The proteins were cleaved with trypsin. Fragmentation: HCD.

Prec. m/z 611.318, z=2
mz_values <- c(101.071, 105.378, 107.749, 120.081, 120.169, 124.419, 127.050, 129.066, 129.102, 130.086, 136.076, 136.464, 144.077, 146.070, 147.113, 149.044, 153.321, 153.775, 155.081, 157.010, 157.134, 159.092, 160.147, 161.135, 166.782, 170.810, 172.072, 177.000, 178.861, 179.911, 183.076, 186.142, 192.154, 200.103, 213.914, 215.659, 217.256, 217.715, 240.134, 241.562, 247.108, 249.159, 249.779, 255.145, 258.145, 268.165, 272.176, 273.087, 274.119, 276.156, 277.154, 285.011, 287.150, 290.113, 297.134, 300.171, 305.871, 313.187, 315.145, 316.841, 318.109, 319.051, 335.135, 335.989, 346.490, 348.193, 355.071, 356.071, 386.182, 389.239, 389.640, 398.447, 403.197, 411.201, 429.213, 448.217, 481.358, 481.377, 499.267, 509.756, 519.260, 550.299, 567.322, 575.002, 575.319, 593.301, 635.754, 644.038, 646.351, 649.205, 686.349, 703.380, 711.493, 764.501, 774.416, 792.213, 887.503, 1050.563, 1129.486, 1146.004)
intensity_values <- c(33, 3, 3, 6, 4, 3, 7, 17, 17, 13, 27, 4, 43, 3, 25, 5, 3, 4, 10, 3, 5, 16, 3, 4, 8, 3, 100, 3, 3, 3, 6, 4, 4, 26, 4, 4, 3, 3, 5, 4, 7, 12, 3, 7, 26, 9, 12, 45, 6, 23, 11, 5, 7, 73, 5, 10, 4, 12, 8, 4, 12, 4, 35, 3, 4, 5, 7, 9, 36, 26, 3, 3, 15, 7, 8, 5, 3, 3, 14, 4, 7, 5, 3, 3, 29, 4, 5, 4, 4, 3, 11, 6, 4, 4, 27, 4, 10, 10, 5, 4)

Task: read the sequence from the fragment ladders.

Since the precursor at m/z 611.318 has charge 2+, its neutral mass is 1220.621 Da.

Here is the y series, read from the C-terminus and starting from water plus a proton (19.018):
y1 147.113: +128.095 = K
y2 276.156: +129.043 = E
y3 389.239: +113.083 = L/I
y4 575.319: +186.080 = W
y5 703.380: +128.061 = Q
y6 774.416: +71.036 = A
y7 887.503: +113.087 = L/I
y8 1050.563: +163.060 = Y
Delta mass, final y ion to intact peptide (MH+): 171.07 = a mass that would fit G + N

b ladder from the N-terminus, baseline proton = 1.007:
b 172.072: +171.065 = a mass that would fit G + N
b 335.135: +163.063 = Y
b 448.217: +113.082 = L/I
b 519.260: +71.043 = A

So far the sequence reads <gap 171.065>YLAQWLEK, with masses in place of the unread parts. L = Leu or Ile.

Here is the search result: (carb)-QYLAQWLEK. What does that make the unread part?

(carb)-Q accounts for the 171.065 gap (calc. 171.064).
Whole peptide: calculated 1220.619 Da, measured 1220.621.

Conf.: 99%
Annotated peaks: 147.11 -> y1; 276.16 -> y2; 389.24 -> y3; 575.32 -> y4; 703.38 -> y5; 774.42 -> y6; 887.50 -> y7; 1050.56 -> y8; 172.07 -> b1; 335.14 -> b2; 448.22 -> b3; 519.26 -> b4; 129.10 -> y1-H2O; 130.09 -> y1-NH3; 258.15 -> y2-H2O; 686.35 -> y5-NH3; 318.11 -> b2-NH3; 144.08 -> a1; 200.10 -> internal AQ; 249.16 -> internal YL-CO; 272.18 -> internal WL-CO; 277.15 -> internal YL; 287.15 -> internal QW-CO; 300.17 -> internal WL; 313.19 -> internal LAQ; 315.15 -> internal QW; 348.19 -> internal YLA; 386.18 -> internal AQW; 411.20 -> internal WLE-H2O; 429.21 -> internal WLE; 499.27 -> internal LAQW; 101.07 -> imm Q; 136.08 -> imm Y; 159.09 -> imm W